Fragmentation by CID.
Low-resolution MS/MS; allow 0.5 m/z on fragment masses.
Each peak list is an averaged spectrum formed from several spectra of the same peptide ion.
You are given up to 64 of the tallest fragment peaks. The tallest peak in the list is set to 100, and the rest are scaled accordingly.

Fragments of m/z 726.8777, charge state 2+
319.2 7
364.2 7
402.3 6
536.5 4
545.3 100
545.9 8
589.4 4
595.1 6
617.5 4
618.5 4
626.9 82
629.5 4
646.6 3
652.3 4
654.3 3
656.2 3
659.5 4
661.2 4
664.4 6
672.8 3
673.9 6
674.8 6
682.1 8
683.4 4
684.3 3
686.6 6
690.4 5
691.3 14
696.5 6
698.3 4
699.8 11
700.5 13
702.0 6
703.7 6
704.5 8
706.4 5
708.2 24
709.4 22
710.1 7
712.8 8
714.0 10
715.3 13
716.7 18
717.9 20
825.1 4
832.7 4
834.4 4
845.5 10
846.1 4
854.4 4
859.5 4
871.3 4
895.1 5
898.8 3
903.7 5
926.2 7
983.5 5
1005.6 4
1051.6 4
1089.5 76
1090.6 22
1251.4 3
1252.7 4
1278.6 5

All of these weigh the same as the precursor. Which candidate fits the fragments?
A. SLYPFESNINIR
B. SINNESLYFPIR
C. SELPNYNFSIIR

A: SLYPFESNINIR. b and y ions matched: 12 for A, 5 for B and 4 for C.

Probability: 99%
Peak labels: 402.3 y3, 629.5 y5, 845.5 y7, 1089.5 y9, 545.3 y9++, 1252.7 y10, 626.9 y10++, 683.4 y11++, 364.2 b3, 1051.6 b9, 1278.6 b11, 717.9 p-H2O++, 1090.6 y9 isotope